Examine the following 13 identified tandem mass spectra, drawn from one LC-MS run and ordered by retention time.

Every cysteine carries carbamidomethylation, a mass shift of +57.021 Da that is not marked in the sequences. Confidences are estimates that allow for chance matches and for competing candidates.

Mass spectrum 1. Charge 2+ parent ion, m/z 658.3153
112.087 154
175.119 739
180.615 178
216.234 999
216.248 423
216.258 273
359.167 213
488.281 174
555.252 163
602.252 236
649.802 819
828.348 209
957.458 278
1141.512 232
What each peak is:
mz,ion
175.119,y1
488.281,y4
957.458,y8
359.167,b3
602.252,b5
828.348,b7
1141.512,b10
649.802,precursor-NH3++
112.087,imm. R-NH3
Candidate: RSDENPEIAER
Certainty: good, 90%
Not ruled out: none

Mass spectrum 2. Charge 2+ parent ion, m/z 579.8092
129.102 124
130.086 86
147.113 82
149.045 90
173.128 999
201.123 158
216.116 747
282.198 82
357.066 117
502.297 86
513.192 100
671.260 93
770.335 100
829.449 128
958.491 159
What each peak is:
mz,ion
147.113,y1
502.297,y4
829.449,y7
958.491,y8
201.123,b2
129.102,y1-H2O
130.086,y1-NH3
173.128,a2
Candidate: SIEAQQNQLK
Certainty: good, 90%
Not ruled out: none

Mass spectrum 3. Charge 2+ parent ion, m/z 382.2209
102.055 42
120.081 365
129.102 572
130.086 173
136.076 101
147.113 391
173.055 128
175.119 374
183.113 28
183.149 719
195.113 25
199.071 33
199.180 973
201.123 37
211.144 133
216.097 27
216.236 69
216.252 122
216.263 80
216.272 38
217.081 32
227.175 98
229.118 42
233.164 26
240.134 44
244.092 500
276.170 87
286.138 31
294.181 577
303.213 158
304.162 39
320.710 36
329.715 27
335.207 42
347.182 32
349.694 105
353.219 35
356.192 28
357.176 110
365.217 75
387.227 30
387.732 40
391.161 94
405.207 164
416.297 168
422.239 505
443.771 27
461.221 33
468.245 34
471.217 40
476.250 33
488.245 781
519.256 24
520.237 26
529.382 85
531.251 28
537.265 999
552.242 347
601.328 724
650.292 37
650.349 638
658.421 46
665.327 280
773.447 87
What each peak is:
mz,ion
147.113,y1
294.181,y2
365.217,y3
422.239,y4
537.265,y5
650.349,y6
227.175,b2
129.102,y1-H2O
130.086,y1-NH3
276.170,y2-H2O
519.256,y5-H2O
520.237,y5-NH3
199.180,a2
173.055,int(DG)
201.123,int(ID-CO)
229.118,int(ID)
244.092,int(DGA)
286.138,int(IDG)
357.176,int(IDGA)
391.161,int(DGAF)
120.081,imm. F
Candidate: IIDGAFK
Certainty: firm, 99%
Not ruled out: none

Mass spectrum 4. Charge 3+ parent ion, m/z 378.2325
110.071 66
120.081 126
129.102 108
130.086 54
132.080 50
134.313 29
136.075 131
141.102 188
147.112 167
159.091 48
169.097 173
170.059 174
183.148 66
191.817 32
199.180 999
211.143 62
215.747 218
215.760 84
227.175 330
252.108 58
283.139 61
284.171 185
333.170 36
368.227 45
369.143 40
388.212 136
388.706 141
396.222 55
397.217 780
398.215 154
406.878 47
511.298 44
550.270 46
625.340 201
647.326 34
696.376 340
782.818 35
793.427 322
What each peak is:
mz,ion
147.112,y1
284.171,y2
398.215,y3
511.298,y4
625.340,y5
696.376,y6
793.427,y7
397.217,y7++
227.175,b2
129.102,y1-H2O
130.086,y1-NH3
388.706,y7-NH3++
199.180,a2
141.102,int(PA-CO)
169.097,int(PA)
183.148,int(IP-CO)
211.143,int(IP)
252.108,int(NH)
283.139,int(PAN)
396.222,int(IPAN)
647.326,int(PANINH)
110.071,imm. H
Candidate: LIIPANINHK
Certainty: firm, 99%
Not ruled out: none

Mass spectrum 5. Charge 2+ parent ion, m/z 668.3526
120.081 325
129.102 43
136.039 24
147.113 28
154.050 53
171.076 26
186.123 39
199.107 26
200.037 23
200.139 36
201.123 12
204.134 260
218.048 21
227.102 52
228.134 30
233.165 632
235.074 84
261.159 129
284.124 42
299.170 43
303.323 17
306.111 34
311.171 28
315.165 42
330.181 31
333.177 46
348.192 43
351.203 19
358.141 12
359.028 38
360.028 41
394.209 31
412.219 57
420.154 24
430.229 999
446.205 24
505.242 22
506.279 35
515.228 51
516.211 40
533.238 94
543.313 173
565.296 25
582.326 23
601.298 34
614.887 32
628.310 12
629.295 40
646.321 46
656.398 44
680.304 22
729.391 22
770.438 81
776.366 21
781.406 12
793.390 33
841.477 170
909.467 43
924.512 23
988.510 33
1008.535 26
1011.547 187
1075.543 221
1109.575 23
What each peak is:
mz,ion
147.113,y1
204.134,y2
333.177,y3
430.229,y4
543.313,y5
656.398,y6
770.438,y7
841.477,y8
988.510,y9
1075.543,y10
261.159,b2
348.192,b3
680.304,b6
793.390,b7
129.102,y1-H2O
186.123,y2-H2O
315.165,y3-H2O
412.219,y4-H2O
924.512,y9-CH4SO
1011.547,y10-CH4SO
330.181,b3-H2O
729.391,b7-CH4SO
776.366,b7-NH3
233.165,a2
199.107,int(PE-CO)
200.139,int(NL-CO)
201.123,int(IS)
227.102,int(PE)
228.134,int(NL)
235.074,int(SM[+15.9949])
284.124,int(PEG)
299.170,int(ANL)
306.111,int(SM[+15.9949]A)
420.154,int(SM[+15.9949]AN)
446.205,int(M[+15.9949]ANL)
120.081,imm. F
Candidate: FISM[+15.9949]ANLLPEGK
Certainty: firm, 99%
Not ruled out: none

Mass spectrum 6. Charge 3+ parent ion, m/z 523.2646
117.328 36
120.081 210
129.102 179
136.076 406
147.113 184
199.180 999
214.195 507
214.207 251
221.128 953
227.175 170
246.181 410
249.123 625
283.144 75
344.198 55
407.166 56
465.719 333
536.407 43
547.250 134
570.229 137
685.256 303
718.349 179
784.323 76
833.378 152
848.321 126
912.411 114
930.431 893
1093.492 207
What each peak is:
mz,ion
147.113,y1
246.181,y2
718.349,y6
833.378,y7
930.431,y8
465.719,y8++
1093.492,y9
547.250,y9++
227.175,b2
129.102,y1-H2O
199.180,a2
221.128,int(TF-CO)
249.123,int(TF)
407.166,int(PDGH)
570.229,int(PDGHY)
685.256,int(PDGHYD)
120.081,imm. F
136.076,imm. Y
Candidate: IITFYPDGHYDVK
Certainty: firm, 99%
Not ruled out: none

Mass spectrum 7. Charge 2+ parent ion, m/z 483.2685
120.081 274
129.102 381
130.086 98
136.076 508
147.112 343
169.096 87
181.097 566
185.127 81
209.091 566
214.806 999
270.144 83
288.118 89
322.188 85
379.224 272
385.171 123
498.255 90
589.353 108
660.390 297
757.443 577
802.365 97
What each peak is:
mz,ion
147.112,y1
589.353,y5
660.390,y6
757.443,y7
379.224,y7++
209.091,b2
129.102,y1-H2O
130.086,y1-NH3
322.188,y6-NH3++
181.097,a2
169.096,int(PA)
270.144,int(PAT)
288.118,int(ATD)
385.171,int(PATD)
498.255,int(PATDL)
Candidate: [-17.0265]-QPPATDLLK
Certainty: firm, 99%
Not ruled out: none

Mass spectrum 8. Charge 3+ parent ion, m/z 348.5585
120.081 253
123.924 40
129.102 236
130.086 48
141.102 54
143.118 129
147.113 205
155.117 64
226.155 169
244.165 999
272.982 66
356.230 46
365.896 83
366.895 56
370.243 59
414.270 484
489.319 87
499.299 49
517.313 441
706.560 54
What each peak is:
mz,ion
147.113,y1
244.165,y2
414.270,y4
517.313,b5
129.102,y1-H2O
130.086,y1-NH3
226.155,y2-H2O
499.299,b5-H2O
489.319,a5
120.081,imm. F
Candidate: KLAFGLGLPK
Certainty: good, 90%
Not ruled out: none

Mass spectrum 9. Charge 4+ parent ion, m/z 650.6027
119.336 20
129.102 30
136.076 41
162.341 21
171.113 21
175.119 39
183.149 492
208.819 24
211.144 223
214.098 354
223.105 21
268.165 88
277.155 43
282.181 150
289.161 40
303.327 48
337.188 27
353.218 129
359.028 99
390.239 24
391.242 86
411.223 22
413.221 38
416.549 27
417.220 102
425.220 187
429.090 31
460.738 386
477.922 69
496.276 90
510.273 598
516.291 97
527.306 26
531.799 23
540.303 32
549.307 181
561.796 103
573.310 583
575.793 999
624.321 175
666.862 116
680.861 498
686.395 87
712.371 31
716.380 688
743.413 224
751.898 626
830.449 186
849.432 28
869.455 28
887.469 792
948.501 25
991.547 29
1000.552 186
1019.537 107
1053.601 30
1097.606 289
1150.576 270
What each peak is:
mz,ion
175.119,y1
289.161,y2
417.220,y3
516.291,y4
573.310,y5
686.395,y6
743.413,y7
830.449,y8
887.469,y9
1000.552,y10
1097.606,y11
549.307,y11++
712.371,b7
849.432,b8
425.220,b8++
460.738,b9++
1019.537,b10
510.273,b10++
1150.576,b11
575.793,b11++
624.321,b12++
416.549,b12+++
680.861,b13++
716.380,b14++
477.922,b14+++
751.898,b15++
869.455,y9-H2O
540.303,y11-H2O++
948.501,b20-H2O++
991.547,a10
171.113,int(AV)
183.149,int(PL-CO)
211.144,int(PL)
268.165,int(PIG)
282.181,int(PLA)
353.218,int(PLAA)
413.221,int(MPLA)
Candidate: RLENAGAHAVMPLAAPIGSGLGVQNR
Certainty: firm, 99%
Not ruled out: none

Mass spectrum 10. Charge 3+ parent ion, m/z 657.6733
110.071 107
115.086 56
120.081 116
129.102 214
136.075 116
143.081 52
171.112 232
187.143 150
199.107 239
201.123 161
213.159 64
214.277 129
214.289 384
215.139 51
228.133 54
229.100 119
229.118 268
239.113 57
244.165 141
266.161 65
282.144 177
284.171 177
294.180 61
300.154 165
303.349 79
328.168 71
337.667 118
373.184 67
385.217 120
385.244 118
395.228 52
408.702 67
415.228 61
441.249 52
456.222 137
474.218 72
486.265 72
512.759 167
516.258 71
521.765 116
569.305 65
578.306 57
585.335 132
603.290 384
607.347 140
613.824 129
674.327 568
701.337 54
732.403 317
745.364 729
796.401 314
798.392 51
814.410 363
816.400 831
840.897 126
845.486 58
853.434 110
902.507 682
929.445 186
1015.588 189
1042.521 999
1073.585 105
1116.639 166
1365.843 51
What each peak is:
mz,ion
284.171,y2
385.217,y3
516.258,y4
603.290,y5
674.327,y6
337.667,y6++
745.364,y7
373.184,y7++
816.400,y8
408.702,y8++
441.249,b4
569.305,b5
814.410,b8
1042.521,b10
129.102,y1-H2O
266.161,y2-H2O
798.392,y8-H2O
796.401,b8-H2O
115.086,int(AA-CO)
143.081,int(AA)
187.143,int(TI-CO)
201.123,int(ID-CO)
215.139,int(TI)
228.133,int(VQ)
229.100,int(PM)
229.118,int(ID)
239.113,int(TH)
300.154,int(DIA)
328.168,int(PMV)
110.071,imm. H
Candidate: IPMVQSGTIDIAAASMTHK
Certainty: firm, 99%
Not ruled out: none

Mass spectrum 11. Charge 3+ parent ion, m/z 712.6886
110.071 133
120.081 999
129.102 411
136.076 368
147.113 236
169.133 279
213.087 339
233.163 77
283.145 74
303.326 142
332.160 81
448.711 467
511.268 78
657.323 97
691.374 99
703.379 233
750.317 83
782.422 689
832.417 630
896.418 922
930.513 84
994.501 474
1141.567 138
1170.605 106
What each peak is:
mz,ion
147.113,y1
896.418,y7
448.711,y7++
511.268,b4
782.422,b7
994.501,b9
1141.567,b10
129.102,y1-H2O
832.417,y7-CH4SO
213.087,int(PD)
110.071,imm. H
120.081,imm. F
136.076,imm. Y
Candidate: M[+15.9949]ILHSIAPDFVPVEM[+15.9949]YNK
Certainty: good, 90%
Not ruled out: none

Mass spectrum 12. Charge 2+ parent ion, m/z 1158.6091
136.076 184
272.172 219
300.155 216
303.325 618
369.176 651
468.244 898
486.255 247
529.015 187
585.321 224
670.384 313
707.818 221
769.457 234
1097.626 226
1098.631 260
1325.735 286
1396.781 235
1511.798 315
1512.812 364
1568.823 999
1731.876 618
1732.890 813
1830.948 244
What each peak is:
mz,ion
272.172,y2
670.384,y6
769.457,y7
1097.626,y11
1325.735,y13
1396.781,y14
1511.798,y15
1568.823,y16
1731.876,y17
1830.948,y18
300.155,b3
486.255,b5
585.321,b6
369.176,b4-H2O
468.244,b5-H2O
136.076,imm. Y
1098.631,y11 isotope
1512.812,y15 isotope
1732.890,y17 isotope
Candidate: DALSVVYGDAEVGSALVTSPIPR
Certainty: firm, 99%
Not ruled out: none

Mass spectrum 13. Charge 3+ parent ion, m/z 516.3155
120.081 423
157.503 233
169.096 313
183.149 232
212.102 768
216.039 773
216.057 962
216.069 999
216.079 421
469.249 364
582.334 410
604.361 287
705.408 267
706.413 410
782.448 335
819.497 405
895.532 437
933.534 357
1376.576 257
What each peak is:
mz,ion
469.249,y5
582.334,y6
782.448,y8
895.532,y9
183.149,a2
Candidate: IPAATVVLTVLHAGGK
Certainty: good, 90%
Not ruled out: none

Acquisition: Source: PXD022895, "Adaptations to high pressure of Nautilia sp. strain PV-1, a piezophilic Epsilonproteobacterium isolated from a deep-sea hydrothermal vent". The sample derives from Nautilia sp. PV-1. Conditions of this sample: strain: PV-1; material: cells; genome: NZ_CP026530. Digested with trypsin. Analysis was carried out on Q Exactive HF.